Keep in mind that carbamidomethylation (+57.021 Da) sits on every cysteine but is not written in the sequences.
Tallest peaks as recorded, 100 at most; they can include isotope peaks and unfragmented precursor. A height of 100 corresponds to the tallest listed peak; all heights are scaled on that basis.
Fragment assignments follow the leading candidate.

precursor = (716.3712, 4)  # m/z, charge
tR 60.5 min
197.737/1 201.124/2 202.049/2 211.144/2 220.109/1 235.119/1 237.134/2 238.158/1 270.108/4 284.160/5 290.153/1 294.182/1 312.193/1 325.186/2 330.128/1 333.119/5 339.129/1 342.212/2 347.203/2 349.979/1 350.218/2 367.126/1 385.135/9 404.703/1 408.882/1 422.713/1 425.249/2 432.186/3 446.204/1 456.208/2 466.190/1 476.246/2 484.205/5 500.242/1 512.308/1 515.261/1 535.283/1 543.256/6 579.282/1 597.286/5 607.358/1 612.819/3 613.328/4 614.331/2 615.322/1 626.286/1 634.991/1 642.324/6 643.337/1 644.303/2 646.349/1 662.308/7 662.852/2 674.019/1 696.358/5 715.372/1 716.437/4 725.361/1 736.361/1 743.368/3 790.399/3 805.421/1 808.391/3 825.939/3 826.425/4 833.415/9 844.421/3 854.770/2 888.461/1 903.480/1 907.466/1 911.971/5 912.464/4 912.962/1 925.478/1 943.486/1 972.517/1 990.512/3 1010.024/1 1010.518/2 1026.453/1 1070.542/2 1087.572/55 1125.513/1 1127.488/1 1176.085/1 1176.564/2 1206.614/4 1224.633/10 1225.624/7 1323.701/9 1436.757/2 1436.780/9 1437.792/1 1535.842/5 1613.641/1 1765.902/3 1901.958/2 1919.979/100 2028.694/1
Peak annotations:
y(3)	347.203
y(4)	476.246
y(6)	662.308
y(7)	790.399
y(8)	903.480
y(9)	990.512
y(10)	1087.572
y(11)	1224.633
y(11)(2+)	612.819
y(11)(3+)	408.882
y(12)	1323.701
y(13)	1436.780
y(14)	1535.842
y(15)(2+)	825.939
y(16)	1765.902
y(17)(2+)	911.971
y(18)	1919.979
y(19)(2+)	1010.024
y(21)(2+)	1176.085
b(2)	201.124
b(5)	512.308
b(7)	844.421
b(8)	943.486
y(6)-H2O	644.303
y(9)-H2O	972.517
y(10)-NH3	1070.542
y(10)-H2O(2+)	535.283
y(11)-H2O	1206.614
y(18)-H2O	1901.958
b(3)-H2O	284.160
b(8)-H2O	925.478
PI internal	211.144
HP internal	235.119
VH internal	237.134
PGD internal	270.108
TPI-H2O internal	294.182
TPI internal	312.193
PIN internal	325.186
DDV internal	330.128
NW[+31.9898] internal	333.119
IVH internal	350.218
PGDD internal	385.135
NW[+31.9898]V internal	432.186
INW[+31.9898] internal	446.204
PGDDV internal	484.205
PINW[+31.9898] internal	543.256
PGDDVI internal	597.286
PINW[+31.9898]V internal	642.324
y(13)+i	1437.792
Ranking:
1) VTTPINW[+31.9898]VPGDDVIVHPSIKGEEATR: 85%
Monoisotopic mass: 2861.4559 Da; Error: -0.1 ppm; Intensity explained: 79%; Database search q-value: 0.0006; Source protein: Thioredoxin domain-containing protein (SMACR_07435, A0A8S8ZLW2); Measured neutral mass: 2861.456 Da; Stretches of unproven order: V1-T2, T3-I5, N6-W7, G21-E22, A24-R26

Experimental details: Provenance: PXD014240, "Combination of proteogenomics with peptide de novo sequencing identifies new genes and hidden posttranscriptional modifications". organism=Sordaria macrospora. Sample conditions: strain: R19027 (wild type); genotype: wild type; genome: PRJNA391581; material: mycelium; time: 7 days; medium: BMM liquid medium; method: trypsin digestion, pH 8. Protein cleavage by trypsin.